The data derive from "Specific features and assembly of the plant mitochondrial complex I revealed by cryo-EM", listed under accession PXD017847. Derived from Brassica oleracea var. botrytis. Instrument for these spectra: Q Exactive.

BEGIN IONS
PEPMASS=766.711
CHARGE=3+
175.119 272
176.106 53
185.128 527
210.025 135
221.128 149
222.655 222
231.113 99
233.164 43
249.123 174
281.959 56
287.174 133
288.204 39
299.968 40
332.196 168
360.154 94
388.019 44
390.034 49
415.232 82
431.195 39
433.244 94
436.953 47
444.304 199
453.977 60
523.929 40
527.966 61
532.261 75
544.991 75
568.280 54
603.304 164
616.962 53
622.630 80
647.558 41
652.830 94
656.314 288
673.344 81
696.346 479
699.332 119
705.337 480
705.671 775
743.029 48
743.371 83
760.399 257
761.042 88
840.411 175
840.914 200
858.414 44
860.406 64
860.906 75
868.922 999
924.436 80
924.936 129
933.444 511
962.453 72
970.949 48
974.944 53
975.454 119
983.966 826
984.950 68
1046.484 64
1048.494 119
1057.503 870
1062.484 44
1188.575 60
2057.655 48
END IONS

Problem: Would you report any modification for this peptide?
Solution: The answer is yes: carbamidomethylation on C7.

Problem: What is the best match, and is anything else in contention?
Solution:
* AIFTEGC[+57.0215]KSVAAGMNAMDLRR, very strong

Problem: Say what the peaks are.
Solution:
868.922: y16^2
1057.503: y19^2
983.966: y18^2
705.671: y19^3 isotope
185.128: b2
933.444: y17^2
705.337: y19^3
696.346: y13^2
656.314: y18^3
175.119: y1
760.399: y14^2
222.655: y3^2
840.914: y15^2 isotope
444.304: y3
840.411: y15^2
249.123: int FT
332.196: b3
603.304: y11^2
221.128: int FT-28
924.936: y17-17^2
975.454: b19-18^2
1048.494: y19-18^2
231.113: int FT-18
360.154: int MDL
652.830: y12^2
433.244: b4
761.042: precursor-17^3
743.371: y20^3 isotope
415.232: b4-18
673.344: y5-17
924.436: y17-18^2
532.261: y9^2
860.906: y16-17^2 isotope
1046.484: y9-17
860.406: y16-17^2
743.029: y20^3
431.195: int AMDL